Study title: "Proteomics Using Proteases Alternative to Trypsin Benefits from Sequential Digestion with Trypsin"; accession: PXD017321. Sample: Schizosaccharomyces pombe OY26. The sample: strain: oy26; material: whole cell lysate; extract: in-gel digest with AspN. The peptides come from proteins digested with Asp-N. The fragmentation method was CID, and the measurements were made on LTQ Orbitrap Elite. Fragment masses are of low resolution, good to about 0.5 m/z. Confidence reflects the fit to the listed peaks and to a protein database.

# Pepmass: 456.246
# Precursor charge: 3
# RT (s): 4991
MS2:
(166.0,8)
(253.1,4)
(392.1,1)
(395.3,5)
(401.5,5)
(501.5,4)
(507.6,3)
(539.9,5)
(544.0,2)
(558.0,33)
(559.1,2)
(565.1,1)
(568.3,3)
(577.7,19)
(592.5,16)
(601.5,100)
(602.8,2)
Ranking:
1. DALRRQFNISF | 90%
Modified residues: none; Protein's organism: Schizosaccharomyces pombe; Order not fixed by the main ion series: D1-N8
Matched peaks:
166.0 → y1
253.1 → y2
401.5 → b10³⁺
501.5 → b8²⁺
558.0 → b9²⁺
592.5 → b10-H2O²⁺
601.5 → b10²⁺